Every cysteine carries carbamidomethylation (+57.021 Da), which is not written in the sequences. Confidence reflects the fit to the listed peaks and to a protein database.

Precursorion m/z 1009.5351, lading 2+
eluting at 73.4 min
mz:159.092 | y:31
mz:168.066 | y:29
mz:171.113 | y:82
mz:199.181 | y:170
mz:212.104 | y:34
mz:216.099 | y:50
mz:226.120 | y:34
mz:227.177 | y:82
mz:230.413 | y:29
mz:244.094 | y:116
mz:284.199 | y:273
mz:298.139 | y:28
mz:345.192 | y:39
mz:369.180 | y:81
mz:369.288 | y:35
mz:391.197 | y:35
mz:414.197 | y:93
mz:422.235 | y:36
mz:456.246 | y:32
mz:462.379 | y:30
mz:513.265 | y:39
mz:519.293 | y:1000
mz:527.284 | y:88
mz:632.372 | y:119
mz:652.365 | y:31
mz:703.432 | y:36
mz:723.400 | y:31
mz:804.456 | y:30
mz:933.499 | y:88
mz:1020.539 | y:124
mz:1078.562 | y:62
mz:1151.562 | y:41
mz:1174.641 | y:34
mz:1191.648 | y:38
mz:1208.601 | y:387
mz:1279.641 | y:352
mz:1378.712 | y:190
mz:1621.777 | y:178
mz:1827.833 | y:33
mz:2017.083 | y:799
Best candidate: IIGLDQVAGMSETALPGAFK
How sure: firm, 99%
Next best: none found
Elemental formula: C90H148N22O28S | Source protein: Myosin-9 (MYH9, P35579) | Location: 618-637 | Precursor neutral mass: 2017.056 Da
Explained peaks:
mz:159.092 | y:31 | assignment:?
mz:168.066 | y:29 | assignment:?
mz:171.113 | y:82 | assignment:int IG
mz:199.181 | y:170 | assignment:a2
mz:212.104 | y:34 | assignment:?
mz:216.099 | y:50 | assignment:int DQ-CO
mz:226.120 | y:34 | assignment:int PGA
mz:227.177 | y:82 | assignment:b2
mz:230.413 | y:29 | assignment:?
mz:244.094 | y:116 | assignment:int DQ
mz:284.199 | y:273 | assignment:b3
mz:298.139 | y:28 | assignment:?
mz:345.192 | y:39 | assignment:?
mz:369.180 | y:81 | assignment:?
mz:369.288 | y:35 | assignment:?
mz:391.197 | y:35 | assignment:?
mz:414.197 | y:93 | assignment:int GLDQ
mz:422.235 | y:36 | assignment:y4
mz:456.246 | y:32 | assignment:int LDQV
mz:462.379 | y:30 | assignment:?
mz:513.265 | y:39 | assignment:?
mz:519.293 | y:1000 | assignment:y5
mz:527.284 | y:88 | assignment:?
mz:632.372 | y:119 | assignment:y6
mz:652.365 | y:31 | assignment:?
mz:703.432 | y:36 | assignment:?
mz:723.400 | y:31 | assignment:?
mz:804.456 | y:30 | assignment:y8
mz:933.499 | y:88 | assignment:y9
mz:1020.539 | y:124 | assignment:y10
mz:1078.562 | y:62 | assignment:?
mz:1151.562 | y:41 | assignment:y11
mz:1174.641 | y:34 | assignment:?
mz:1191.648 | y:38 | assignment:?
mz:1208.601 | y:387 | assignment:y12
mz:1279.641 | y:352 | assignment:y13
mz:1378.712 | y:190 | assignment:y14
mz:1621.777 | y:178 | assignment:y16
mz:1827.833 | y:33 | assignment:?
mz:2017.083 | y:799 | assignment:?

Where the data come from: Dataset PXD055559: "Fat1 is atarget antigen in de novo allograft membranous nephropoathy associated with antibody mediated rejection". The biological source of the sample is Homo sapiens. The protease used was trypsin. Spectrometer: Q Exactive.